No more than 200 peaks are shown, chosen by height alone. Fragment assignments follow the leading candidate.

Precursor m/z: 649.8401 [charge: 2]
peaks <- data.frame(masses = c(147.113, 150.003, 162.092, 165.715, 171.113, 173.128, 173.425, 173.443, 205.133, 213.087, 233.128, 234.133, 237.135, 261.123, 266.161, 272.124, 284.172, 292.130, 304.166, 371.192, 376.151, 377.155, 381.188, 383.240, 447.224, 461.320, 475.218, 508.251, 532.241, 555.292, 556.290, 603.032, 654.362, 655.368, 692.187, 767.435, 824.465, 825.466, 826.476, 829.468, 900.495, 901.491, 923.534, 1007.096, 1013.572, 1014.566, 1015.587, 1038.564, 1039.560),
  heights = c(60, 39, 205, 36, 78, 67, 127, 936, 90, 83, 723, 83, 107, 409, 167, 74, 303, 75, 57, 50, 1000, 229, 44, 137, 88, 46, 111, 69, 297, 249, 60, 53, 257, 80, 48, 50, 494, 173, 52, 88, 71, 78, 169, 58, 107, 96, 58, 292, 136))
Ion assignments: 147.113 [y1]; 284.172 [y2]; 383.240 [y3]; 555.292 [y5]; 654.362 [y6]; 767.435 [y7]; 824.465 [y8]; 923.534 [y9]; 1038.564 [y10]; 261.123 [b2]; 376.151 [b3]; 475.218 [b4]; 532.241 [b5]; 266.161 [y2-H2O]; 162.092 [a1]; 233.128 [a2]; 447.224 [a4]; 171.113 [internal GI]; 237.135 [internal VH]; 272.124 [internal DVG]; 371.192 [internal VGDV]; 234.133 [a2+i]; 377.155 [b3+i]; 556.290 [y5+i]; 655.368 [y6+i]; 825.466 [y8+i]; 826.476 [y8+2i]; 1039.560 [y10+i]
Rank 1: [+26.0157]-YADVGIVGDVHK (0.90)
Modified residues: an acetaldehyde adduct on the N-terminus
Intensity explained: 72%
Source protein: Electron transfer flavoprotein subunit alpha (etfA3, Q18AQ5)
Neutral mass: 1297.666 Da

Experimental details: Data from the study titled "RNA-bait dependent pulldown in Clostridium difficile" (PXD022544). organism=Clostridioides difficile 630. Recorded for this sample: strain: 630; material: cell lysate; extract: RNA-bait pull-down eluate (streptavidin beads). The proteins were cleaved with trypsin. The instrument in this experiment was Orbitrap Fusion; ions were fragmented by HCD.